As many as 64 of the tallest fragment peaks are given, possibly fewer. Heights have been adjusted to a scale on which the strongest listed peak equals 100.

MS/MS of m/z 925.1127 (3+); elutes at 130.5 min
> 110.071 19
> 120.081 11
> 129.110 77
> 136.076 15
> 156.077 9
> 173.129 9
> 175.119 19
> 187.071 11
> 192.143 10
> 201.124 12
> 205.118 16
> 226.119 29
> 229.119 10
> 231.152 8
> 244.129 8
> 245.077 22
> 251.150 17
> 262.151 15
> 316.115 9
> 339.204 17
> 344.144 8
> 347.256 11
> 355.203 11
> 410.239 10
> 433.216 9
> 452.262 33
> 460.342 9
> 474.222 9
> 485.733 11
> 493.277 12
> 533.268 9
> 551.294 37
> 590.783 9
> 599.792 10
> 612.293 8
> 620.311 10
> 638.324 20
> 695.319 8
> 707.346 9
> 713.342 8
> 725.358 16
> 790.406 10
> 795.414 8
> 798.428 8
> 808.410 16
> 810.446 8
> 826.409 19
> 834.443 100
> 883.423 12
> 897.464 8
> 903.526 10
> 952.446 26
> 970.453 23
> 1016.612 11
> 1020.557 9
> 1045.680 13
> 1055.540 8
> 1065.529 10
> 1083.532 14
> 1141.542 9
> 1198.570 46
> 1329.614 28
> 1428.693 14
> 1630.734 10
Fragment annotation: 205.118 -> y2 +VS; 251.150 -> b2 +HL; 551.294 -> b5 +SNV; 638.324 -> b6 +S; 725.358 -> b7 +S; 826.409 -> b8 +T; 883.423 -> b9 +G; 970.453 -> b10 +S; 485.733 -> b10++; 1083.532 -> b11 +I; 1198.570 -> b12 +D; 599.792 -> b12++; 1329.614 -> b13 +M; 1428.693 -> b14 +V; 1630.734 -> b16 +DS; 620.311 -> b6-H2O; 707.346 -> b7-H2O; 433.216 -> b9-H2O++; 952.446 -> b10-H2O; 1065.529 -> b11-H2O; 533.268 -> b11-H2O++; 590.783 -> b12-H2O++; 316.115 -> int. ADE; 339.204 -> int. PQL; 344.144 -> int. DEV; 410.239 -> int. PQLA; 110.071 -> H immonium
First choice: HLSNVSSTGSIDMVDSPQLATLADEVS
Match probability: 99%
Alternatives: nothing close
Elemental formula: C115H189N31O46S | Explained intensity: 42% | Observed mass: 2772.316 Da | Specificity: one end was not made by the enzyme

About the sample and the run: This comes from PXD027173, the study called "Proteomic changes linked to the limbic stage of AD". Derived from Homo sapiens. Sample conditions: material: brain tissue, entorhinal cortex; clinical group: Alzheimer's disease (Braak stage III-IV); extract: NAS-d3 chemical acetylation, unenriched peptides (global proteome and acetylome). Enzyme: trypsin. The measurements used Q Exactive HF as the mass spectrometer and HCD for fragmentation.